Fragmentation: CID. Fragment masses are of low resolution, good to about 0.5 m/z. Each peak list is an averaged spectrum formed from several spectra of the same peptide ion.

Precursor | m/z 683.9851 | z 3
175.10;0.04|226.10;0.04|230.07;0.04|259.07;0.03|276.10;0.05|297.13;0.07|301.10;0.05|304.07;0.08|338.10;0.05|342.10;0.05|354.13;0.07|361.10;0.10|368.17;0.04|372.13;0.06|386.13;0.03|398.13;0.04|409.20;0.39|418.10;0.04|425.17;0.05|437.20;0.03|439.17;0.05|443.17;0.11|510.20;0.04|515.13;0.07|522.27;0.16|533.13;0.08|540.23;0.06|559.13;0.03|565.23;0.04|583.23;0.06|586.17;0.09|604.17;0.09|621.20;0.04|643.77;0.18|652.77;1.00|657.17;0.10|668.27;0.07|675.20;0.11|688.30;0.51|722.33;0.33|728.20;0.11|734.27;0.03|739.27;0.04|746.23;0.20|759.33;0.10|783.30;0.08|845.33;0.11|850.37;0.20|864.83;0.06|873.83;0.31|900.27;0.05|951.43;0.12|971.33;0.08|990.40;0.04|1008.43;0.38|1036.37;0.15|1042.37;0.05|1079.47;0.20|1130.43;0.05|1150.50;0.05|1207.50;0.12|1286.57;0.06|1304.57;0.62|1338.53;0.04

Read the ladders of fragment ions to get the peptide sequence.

Charge 3+ and m/z 683.9851 put the neutral mass of the precursor at 2048.933 Da.

Beginning at water plus a proton (19.018), read the y ions from the C-terminus:
y1 175.10: +156.08 = R
y? 409.20: +234.10 = a gap of unknown composition
y? 522.27: +113.07 = L/I
y? 722.33: +200.06 = possibly A + E, or C + P, or L/I + S, or T + V (order not shown)
y? 850.37: +128.04 = K/Q
y? 951.43: +101.06 = T
y? 1008.43: +57.00 = G
y? 1079.47: +71.04 = A
y? 1150.50: +71.03 = A
y? 1207.50: +57.00 = G
y? 1304.57: +97.07 = P
The whole peptide (MH+) lies 745.37 above the last y ion, matching a gap of unknown composition

From a start of one proton (1.007), the b ions read from the N-terminal end:
b? 304.07: +303.06 = possibly F + R, or M(+15.99) + R (order not shown)
b? 361.10: +57.03 = G
b? 418.10: +57.00 = G
b? 533.13: +115.03 = D
b? 604.17: +71.04 = A
b? 675.20: +71.03 = A
b? 746.23: +71.03 = A
b? 900.27: +154.04 = possibly G + P (order not shown)
b? 971.33: +71.06 = A
b? 1042.37: +71.04 = A

Sequence with mass gaps: [303.06 Da]GGDAAAPGAAGT(K/Q)[200.06 Da]L[234.10 Da]R. I and L are not distinguished.

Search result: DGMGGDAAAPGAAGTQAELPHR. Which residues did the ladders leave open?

303.06 = DGM (calculated 303.089)
200.06 = AE (calculated 200.080)
234.10 = PH (calculated 234.112)
Its calculated mass is 2048.933 Da, and the precursor gives 2048.933.

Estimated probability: 99%
Peaks accounted for:
652.77 y13^2
1304.57 y13
688.30 y14^2
409.20 y3
1008.43 y9
722.33 y6
873.83 y19^2
1079.47 y10
746.23 b9
850.37 y7
643.77 y13-18^2
522.27 y4
951.43 y8
1207.50 y12
675.20 b8
728.20 b9-18
845.33 y18^2
657.17 b8-18
759.33 y16^2
361.10 b4
586.17 b7-18
604.17 b7
971.33 b12
533.13 b6
304.07 b3
515.13 b6-18
864.83 y19-18^2
1286.57 y13-18
540.23 y10^2
900.27 b11
276.10 a3
1150.50 y11
1042.37 b13
990.40 y9-18
418.10 b5
175.10 y1